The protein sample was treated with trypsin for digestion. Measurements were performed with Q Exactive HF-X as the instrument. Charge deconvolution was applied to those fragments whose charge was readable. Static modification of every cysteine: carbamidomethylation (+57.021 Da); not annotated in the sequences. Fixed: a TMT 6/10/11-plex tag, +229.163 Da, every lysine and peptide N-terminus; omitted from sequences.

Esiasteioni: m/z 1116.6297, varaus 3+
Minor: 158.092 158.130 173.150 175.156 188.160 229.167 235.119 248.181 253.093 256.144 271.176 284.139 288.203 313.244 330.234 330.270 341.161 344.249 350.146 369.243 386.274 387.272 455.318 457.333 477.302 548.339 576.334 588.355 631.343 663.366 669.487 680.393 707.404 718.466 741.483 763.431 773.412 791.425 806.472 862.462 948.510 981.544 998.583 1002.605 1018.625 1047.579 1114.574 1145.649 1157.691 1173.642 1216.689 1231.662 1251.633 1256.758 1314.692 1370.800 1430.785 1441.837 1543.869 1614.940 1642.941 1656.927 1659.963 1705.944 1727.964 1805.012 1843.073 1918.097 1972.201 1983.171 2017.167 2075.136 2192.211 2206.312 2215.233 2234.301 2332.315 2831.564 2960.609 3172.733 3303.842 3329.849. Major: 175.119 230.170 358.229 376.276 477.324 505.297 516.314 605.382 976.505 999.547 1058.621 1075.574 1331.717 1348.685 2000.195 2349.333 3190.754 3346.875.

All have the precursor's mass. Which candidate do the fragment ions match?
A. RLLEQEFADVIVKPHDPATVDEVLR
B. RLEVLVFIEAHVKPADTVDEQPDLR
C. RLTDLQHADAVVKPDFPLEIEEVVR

Result: A, RLLEQEFADVIVKPHDPATVDEVLR. Per candidate, the matched b and y ions number 25 for A, 3 for B and 3 for C.

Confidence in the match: secure, 99%
Peak annotations: 175.119 y1; 288.203 y2; 387.272 y3; 516.314 y4; 631.343 y5; 999.547 y9; 1114.574 y10; 1251.633 y11; 1348.685 y12; 1705.944 y13; 1805.012 y14; 1918.097 y15; 2017.167 y16; 386.274 b1; 741.483 b4; 998.583 b6; 1145.649 b7; 1216.689 b8; 1331.717 b9; 1430.785 b10; 1543.869 b11; 1642.941 b12; 2000.195 b13; 2234.301 b15; 2349.333 b16; 158.092 y1-17; 271.176 y2-17; 1231.662 y20-17^2; 1314.692 b9-17; 763.431 b11-18^2; 1983.171 b13-17; 2332.315 b16-17; 1614.940 a12; 1972.201 a13; 2206.312 a15; 350.146 int(PHD); 669.487 int(VIVK); 707.404 int(KPHD); 230.170 whole tag